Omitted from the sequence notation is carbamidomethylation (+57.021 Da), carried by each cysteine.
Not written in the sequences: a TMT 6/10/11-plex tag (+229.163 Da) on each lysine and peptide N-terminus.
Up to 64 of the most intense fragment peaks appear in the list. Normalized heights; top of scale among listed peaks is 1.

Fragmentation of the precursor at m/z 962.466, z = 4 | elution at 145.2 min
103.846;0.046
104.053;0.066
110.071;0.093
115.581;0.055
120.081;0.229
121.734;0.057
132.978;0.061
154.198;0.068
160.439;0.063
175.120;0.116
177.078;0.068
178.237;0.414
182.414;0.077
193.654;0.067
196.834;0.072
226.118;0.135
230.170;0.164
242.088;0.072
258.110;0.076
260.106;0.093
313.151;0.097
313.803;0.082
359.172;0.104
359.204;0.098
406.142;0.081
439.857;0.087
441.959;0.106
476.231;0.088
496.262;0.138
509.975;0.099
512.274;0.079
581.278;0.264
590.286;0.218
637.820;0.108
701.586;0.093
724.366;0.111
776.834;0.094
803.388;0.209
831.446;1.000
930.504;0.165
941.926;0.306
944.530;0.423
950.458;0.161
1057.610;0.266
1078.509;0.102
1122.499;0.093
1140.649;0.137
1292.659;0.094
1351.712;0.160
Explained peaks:
M immonium: 104.053
H immonium: 110.071
F immonium: 120.081
y1: 175.120
tag ion: 230.170
y5++: 313.151
y3: 359.204
y4: 496.262
y6: 724.366
b5: 803.388
y16++: 941.926
b6: 950.458
b7: 1078.509
y9: 1122.499
b9: 1292.659
Best hit: NGDWTFQTLVMLETVPQSGEVYTCHVEHPSR (confidence 0.90)
Modified residues: only the fixed ones
Molecular formula: C166[13C]4H257N44[15N]O53S2
Theoretical neutral mass: 3845.8344 Da
Bond coverage: 11 of 30
Precursor neutral mass: 3845.835 Da
Order not shown by the fragments: N1-T5, T8-L9, V10-V15, P16-Y22, T23-H25, P29-S30

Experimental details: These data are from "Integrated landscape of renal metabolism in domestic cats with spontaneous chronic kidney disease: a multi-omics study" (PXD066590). The sample was prepared from Felis catus. Sample conditions: material: kidney medulla. Peptides were generated by digestion with trypsin. The data come from Orbitrap Fusion Lumos.